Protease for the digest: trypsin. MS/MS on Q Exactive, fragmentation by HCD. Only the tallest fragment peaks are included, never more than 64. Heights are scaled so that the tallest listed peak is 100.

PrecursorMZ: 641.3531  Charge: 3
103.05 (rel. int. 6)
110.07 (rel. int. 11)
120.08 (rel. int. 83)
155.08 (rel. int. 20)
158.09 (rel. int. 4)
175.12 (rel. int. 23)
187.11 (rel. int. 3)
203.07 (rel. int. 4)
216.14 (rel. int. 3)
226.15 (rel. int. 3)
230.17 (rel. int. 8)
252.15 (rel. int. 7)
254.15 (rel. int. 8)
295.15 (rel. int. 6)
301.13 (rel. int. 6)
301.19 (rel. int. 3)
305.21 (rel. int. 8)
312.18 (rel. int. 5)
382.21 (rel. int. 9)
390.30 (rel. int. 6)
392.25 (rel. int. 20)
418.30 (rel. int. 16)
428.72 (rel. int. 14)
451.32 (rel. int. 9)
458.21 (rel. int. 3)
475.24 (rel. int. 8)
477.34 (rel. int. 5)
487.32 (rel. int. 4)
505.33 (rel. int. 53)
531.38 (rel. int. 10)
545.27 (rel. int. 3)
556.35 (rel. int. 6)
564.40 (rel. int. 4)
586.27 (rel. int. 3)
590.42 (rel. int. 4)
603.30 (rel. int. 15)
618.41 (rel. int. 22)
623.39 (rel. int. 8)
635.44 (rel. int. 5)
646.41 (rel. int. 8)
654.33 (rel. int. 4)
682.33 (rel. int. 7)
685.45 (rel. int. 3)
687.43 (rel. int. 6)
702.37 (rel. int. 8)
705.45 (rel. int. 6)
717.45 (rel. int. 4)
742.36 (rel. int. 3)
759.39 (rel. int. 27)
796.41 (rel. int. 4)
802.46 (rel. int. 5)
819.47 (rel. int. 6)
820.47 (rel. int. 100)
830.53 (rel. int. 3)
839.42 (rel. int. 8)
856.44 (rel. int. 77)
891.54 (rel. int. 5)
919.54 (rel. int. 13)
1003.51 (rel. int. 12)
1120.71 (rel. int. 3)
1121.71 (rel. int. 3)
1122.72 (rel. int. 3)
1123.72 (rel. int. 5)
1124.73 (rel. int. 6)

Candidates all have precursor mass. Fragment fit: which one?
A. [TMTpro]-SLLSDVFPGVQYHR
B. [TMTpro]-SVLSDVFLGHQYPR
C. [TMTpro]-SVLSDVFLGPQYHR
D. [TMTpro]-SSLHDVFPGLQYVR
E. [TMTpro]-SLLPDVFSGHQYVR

Option A, [TMTpro]-SLLSDVFPGVQYHR.

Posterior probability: 99%
What each peak is: 175.12 is y1+, 312.18 is y2+, 475.24 is y3+, 603.30 is y4+, 702.37 is y5+, 759.39 is y6+, 856.44 is y7+, 428.72 is y7++, 1003.51 is y8+, 392.25 is b1+, 505.33 is b2+, 618.41 is b3+, 705.45 is b4+, 820.47 is b5+, 919.54 is b6+, 158.09 is y1-NH3+, 295.15 is y2-NH3+, 458.21 is y3-NH3+, 586.27 is y4-NH3+, 742.36 is y6-NH3+, 839.42 is y7-NH3+, 487.32 is b2-H2O+, 687.43 is b4-H2O+, 802.46 is b5-H2O+, 477.34 is a2+, 590.42 is a3+, 891.54 is a6+, 155.08 is int(PG), 203.07 is int(SD), 254.15 is int(PGV), 301.13 is int(YH), 382.21 is int(PGVQ), 545.27 is int(PGVQY), 682.33 is int(PGVQYH), 110.07 is imm H, 120.08 is imm F, 305.21 is whole tag